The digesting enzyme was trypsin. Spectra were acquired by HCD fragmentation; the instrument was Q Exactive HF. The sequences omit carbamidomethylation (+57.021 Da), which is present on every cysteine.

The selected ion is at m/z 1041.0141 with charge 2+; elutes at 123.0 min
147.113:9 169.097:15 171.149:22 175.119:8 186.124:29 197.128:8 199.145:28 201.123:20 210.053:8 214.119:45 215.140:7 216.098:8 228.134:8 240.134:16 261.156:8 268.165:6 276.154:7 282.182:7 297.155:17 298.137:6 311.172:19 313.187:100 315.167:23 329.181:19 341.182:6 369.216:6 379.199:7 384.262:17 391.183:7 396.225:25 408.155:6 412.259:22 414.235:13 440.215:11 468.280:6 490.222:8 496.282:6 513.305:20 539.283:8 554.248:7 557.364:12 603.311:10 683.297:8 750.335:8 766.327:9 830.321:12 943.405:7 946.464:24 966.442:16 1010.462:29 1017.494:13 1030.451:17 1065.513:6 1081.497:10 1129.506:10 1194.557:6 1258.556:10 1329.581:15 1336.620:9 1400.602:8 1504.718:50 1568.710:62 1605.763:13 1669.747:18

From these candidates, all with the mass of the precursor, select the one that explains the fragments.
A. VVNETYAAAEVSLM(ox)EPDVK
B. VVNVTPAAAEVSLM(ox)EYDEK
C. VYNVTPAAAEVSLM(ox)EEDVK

Choice B (VVNVTPAAAEVSLM(ox)EYDEK). Number of matched b and y ions: 3 for A, 18 for B and 8 for C.

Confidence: 0.99
Peak assignments: y1 = 147.113, a2 = 171.149, b2 = 199.145, int AAA = 214.119, int PAA = 240.134, y2 = 276.154, int NVT-18 = 297.155, int PAAA = 311.172, b3 = 313.187, int NVT = 315.167, int TPAA = 341.182, int VTPA = 369.216, a4 = 384.262, y3 = 391.183, b4 = 412.259, int VNVT = 414.235, int PAAAE = 440.215, b5-17 = 496.282, b5 = 513.305, int PAAAEV = 539.283, y4 = 554.248, y5 = 683.297, y6-64 = 766.327, y6 = 830.321, y7 = 943.405, y8-64 = 966.442, y8 = 1030.451, y9-64 = 1065.513, y9 = 1129.506, y10-64 = 1194.557, y10 = 1258.556, y11 = 1329.581, y12-64 = 1336.620, y12 = 1400.602, y14-64 = 1504.718, y14 = 1568.710, y15-64 = 1605.763, y15 = 1669.747